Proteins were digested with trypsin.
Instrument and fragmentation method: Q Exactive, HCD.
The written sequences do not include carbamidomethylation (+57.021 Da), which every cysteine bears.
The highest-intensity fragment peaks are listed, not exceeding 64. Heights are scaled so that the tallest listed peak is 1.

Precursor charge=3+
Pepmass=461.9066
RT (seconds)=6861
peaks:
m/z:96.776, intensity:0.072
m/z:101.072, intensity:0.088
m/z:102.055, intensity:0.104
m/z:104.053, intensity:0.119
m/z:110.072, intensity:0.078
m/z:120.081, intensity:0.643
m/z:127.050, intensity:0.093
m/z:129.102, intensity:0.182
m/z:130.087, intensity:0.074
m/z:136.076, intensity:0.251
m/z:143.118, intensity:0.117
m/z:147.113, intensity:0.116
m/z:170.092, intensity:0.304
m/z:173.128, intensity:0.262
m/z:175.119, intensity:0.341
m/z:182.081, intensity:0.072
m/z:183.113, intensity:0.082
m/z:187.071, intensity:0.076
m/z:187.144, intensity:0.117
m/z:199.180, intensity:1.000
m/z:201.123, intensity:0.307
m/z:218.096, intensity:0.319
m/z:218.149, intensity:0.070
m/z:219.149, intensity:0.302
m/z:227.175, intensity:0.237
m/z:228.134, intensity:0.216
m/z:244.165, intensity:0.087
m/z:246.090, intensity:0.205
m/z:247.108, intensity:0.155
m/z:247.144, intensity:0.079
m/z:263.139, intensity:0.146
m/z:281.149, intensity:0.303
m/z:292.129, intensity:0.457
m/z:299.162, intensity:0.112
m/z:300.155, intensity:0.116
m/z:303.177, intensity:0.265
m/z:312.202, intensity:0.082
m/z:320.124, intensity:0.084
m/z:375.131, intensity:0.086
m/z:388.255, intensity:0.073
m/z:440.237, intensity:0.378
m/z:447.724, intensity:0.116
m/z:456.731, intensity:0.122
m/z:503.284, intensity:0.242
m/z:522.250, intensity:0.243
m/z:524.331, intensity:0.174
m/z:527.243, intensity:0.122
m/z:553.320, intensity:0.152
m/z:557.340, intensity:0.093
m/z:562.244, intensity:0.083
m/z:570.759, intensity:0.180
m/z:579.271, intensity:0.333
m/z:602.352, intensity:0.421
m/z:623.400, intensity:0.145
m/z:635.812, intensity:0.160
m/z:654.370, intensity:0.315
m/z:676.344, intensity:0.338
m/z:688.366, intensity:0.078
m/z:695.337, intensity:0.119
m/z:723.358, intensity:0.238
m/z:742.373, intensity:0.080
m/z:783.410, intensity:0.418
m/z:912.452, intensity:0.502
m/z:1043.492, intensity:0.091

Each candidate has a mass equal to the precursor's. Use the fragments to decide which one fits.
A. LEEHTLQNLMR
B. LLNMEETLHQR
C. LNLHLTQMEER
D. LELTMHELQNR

Final answer: B, LLNMEETLHQR.

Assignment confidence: almost certain
Annotated peaks: [(199.180, "a2+"), (912.452, "y7+"), (783.410, "y6+"), (440.237, "y3+"), (175.119, "y1+"), (579.271, "y9++"), (654.370, "y5+"), (303.177, "y2+"), (522.250, "y8++"), (227.175, "b2+"), (570.759, "y9-NH3++"), (635.812, "y10++"), (553.320, "y4+"), (456.731, "y7++"), (104.053, "imm. M"), (447.724, "y7-H2O++"), (102.055, "imm. E"), (1043.492, "y8+"), (101.072, "imm. Q"), (375.131, "int(NME)"), (110.072, "imm. H")]